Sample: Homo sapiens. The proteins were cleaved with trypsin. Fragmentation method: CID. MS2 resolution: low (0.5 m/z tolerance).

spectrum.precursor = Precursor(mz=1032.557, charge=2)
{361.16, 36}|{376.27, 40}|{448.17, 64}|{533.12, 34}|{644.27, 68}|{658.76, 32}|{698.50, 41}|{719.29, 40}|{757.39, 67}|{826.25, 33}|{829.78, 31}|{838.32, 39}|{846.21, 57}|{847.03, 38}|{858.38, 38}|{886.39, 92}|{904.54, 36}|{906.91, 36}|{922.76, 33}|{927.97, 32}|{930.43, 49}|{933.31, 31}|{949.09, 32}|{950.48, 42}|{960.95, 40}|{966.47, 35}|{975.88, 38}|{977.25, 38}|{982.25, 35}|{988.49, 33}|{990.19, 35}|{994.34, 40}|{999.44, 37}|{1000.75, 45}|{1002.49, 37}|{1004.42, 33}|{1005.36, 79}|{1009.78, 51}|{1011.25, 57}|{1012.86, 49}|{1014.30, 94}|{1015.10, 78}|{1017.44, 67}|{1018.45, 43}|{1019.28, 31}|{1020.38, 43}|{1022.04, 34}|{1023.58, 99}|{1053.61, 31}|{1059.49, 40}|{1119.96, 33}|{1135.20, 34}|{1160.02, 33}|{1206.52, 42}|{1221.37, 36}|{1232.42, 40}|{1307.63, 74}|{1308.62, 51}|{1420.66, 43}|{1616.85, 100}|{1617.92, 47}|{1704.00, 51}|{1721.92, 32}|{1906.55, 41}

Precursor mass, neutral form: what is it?
Take the m/z, subtract 1.00728, multiply what remains by 2, and you get 2063.099 Da.

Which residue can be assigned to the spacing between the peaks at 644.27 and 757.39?
Gap of 113.12 observed, consistent with residue mass 113.08 for leucine or isoleucine (L/I).

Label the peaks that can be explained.
361.16 y3 or b1 | 448.17 b2 | 533.12 y5 | 644.27 b4 | 719.29 y7 | 757.39 b5 | 858.38 b6 | 1002.49 y10 | 1005.36 b7 | 1023.58 parent-H2O^2 | 1059.49 y11 | 1206.52 y12 | 1307.63 y13 | 1308.62 y13 M+1 | 1420.66 y14 | 1616.85 y16 | 1617.92 y16 M+1 | 1704.00 y17 or b15

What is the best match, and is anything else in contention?
1) (tmt)-MSPVITFGGLLGEATEGR (almost certain, 99%)

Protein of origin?
Sodium-driven chloride bicarbonate exchanger (SLC4A10, Q6U841), residues 521 to 538; it is shared, with other genes numbering 2.

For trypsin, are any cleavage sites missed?
Zero.